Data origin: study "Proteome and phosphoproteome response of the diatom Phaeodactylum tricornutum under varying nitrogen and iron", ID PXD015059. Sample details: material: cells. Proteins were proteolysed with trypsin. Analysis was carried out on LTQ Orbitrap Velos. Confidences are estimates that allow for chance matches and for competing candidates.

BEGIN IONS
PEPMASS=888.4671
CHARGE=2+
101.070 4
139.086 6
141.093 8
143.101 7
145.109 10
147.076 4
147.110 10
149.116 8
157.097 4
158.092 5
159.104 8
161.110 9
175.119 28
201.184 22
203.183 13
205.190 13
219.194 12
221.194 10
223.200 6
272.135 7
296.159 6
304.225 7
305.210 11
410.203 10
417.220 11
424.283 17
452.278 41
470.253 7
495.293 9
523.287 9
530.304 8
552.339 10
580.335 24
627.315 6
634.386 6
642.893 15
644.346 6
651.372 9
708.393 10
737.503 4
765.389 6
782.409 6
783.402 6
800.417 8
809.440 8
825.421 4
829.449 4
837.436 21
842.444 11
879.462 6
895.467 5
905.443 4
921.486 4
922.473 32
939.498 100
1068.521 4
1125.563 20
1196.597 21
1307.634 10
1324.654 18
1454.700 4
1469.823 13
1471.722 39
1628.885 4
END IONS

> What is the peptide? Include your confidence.
[iTRAQ8plex]-FQAGEPPTNLGANR, probability 99%

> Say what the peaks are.
939.498 y9; 452.278 b1; 922.473 y9-17; 175.119 y1; 580.335 b2; 1196.597 y12; 837.436 b5; 1125.563 y11; 1324.654 y13; 424.283 a1; 417.220 y4; 842.444 y8; 305.210 cleaved tag; 410.203 internal PPTN; 552.339 a2; 1307.634 y13-17; 708.393 b4; 523.287 internal PPTNL; 651.372 b3; 530.304 y5; 809.440 a5; 272.135 y2-17; 470.253 y9(2+); 644.346 y6; 879.462 precursor-18(2+); 627.315 y6-17; 296.159 internal PPT; 158.092 y1-17; 921.486 y9-18; 101.070 immonium Q; 825.421 y8-17

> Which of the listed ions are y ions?
y1, y4, y5, y6, y8, y9, y11, y12 and y13.